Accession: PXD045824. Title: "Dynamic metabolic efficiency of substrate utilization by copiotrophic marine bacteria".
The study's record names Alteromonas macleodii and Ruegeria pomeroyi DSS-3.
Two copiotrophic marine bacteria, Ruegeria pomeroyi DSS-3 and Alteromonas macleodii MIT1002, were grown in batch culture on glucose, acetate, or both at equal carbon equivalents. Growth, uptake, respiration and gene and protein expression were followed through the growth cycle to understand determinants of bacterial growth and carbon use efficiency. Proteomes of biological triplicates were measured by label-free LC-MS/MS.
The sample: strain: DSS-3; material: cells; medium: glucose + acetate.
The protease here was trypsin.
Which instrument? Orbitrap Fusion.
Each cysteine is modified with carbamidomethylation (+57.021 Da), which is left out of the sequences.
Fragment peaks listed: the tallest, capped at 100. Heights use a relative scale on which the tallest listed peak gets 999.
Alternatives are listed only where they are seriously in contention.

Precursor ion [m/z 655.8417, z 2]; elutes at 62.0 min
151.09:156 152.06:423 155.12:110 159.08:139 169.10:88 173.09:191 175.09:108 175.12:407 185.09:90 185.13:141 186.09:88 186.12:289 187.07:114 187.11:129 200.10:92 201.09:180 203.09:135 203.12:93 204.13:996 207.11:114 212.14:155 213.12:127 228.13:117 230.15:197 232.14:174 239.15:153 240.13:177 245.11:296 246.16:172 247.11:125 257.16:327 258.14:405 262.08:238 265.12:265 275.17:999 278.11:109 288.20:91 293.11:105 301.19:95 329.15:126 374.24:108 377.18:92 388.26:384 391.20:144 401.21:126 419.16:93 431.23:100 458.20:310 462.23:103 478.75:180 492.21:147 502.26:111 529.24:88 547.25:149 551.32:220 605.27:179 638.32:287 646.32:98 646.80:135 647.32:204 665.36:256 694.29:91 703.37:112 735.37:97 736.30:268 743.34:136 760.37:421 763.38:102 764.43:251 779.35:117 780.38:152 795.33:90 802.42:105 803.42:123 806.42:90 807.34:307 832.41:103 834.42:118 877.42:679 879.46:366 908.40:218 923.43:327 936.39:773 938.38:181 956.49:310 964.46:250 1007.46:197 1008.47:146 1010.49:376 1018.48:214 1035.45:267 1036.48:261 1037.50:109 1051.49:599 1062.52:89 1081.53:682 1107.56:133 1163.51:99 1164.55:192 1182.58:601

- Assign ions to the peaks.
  {"204.13": "y2 +GK", "275.17": "y3 +A", "388.26": "y4 +L", "551.32": "y5 +Y", "665.36": "y6 +N", "764.43": "y7 +V", "879.46": "y8 +D", "1010.49": "y9 +M", "1081.53": "y10 +A", "1182.58": "y11 +T", "230.15": "b2 +KT", "301.19": "b3 +A", "547.25": "b5 +MD", "646.32": "b6 +V", "760.37": "b7 +N", "923.43": "b8 +Y", "186.12": "y2-H2O", "187.11": "y2-NH3", "257.16": "y3-H2O", "258.14": "y3-NH3", "212.14": "b2-H2O", "213.12": "b2-NH3", "529.24": "b5-H2O", "743.34": "b7-NH3", "647.32": "p-NH3^2+", "329.15": "int(DVN)", "377.18": "int(VNY)", "391.20": "int(NYL)", "419.16": "int(TAMD)", "492.21": "int(DVNY)"}

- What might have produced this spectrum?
  - KTAMDVNYLAGK - very high, 99%

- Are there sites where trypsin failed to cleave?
  1, namely after K1.